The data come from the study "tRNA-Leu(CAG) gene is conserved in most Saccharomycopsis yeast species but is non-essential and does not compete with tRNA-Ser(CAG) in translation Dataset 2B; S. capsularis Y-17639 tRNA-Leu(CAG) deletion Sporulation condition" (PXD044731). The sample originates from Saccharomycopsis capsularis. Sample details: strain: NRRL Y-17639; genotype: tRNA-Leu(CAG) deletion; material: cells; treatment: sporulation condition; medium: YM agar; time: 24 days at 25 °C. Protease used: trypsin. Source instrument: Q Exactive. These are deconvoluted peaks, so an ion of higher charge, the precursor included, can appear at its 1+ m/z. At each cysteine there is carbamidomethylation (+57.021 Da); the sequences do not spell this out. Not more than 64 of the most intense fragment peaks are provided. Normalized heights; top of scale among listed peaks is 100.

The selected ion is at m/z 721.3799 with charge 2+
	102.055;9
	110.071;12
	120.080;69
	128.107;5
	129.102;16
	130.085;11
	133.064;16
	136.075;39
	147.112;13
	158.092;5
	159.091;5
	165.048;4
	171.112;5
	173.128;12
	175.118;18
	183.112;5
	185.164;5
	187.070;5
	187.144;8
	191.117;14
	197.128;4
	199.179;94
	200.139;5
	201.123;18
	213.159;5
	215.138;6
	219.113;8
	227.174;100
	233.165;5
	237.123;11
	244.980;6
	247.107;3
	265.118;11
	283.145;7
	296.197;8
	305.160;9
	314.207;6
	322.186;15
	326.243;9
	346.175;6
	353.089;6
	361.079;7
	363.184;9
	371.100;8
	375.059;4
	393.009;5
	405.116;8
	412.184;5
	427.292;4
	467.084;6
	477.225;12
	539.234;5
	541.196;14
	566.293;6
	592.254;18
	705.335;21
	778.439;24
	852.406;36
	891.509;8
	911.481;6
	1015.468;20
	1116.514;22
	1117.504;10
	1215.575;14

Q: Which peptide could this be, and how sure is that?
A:
* ILVTYFIDNSEK (confidence 99%)

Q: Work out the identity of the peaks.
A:
* 147.112 = y1
* 363.184 = y3
* 477.225 = y4
* 592.254 = y5
* 705.335 = y6
* 852.406 = y7
* 1015.468 = y8
* 1116.514 = y9
* 1215.575 = y10
* 227.174 = b2
* 326.243 = b3
* 427.292 = b4
* 129.102 = y1-H2O
* 130.085 = y1-NH3
* 199.179 = a2
* 173.128 = internal VT-CO
* 183.112 = internal VT-H2O
* 185.164 = internal LV-CO
* 201.123 = internal VT
* 213.159 = internal LV
* 237.123 = internal TY-CO
* 247.107 = internal TY-H2O
* 265.118 = internal TY
* 296.197 = internal LVT-H2O
* 314.207 = internal LVT
* 412.184 = internal TYF
* 102.055 = Imm-E
* 120.080 = Imm-F
* 136.075 = Imm-Y

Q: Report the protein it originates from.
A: Rax1 protein (DASC09_034130, A0AAV5QPJ3, Saccharomycopsis crataegensis), residues 332 to 343.

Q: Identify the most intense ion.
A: The m/z 227.174 peak is b2, meaning the first 2 residues (IL), charge 1+.

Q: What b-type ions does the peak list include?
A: b2, b3 and b4.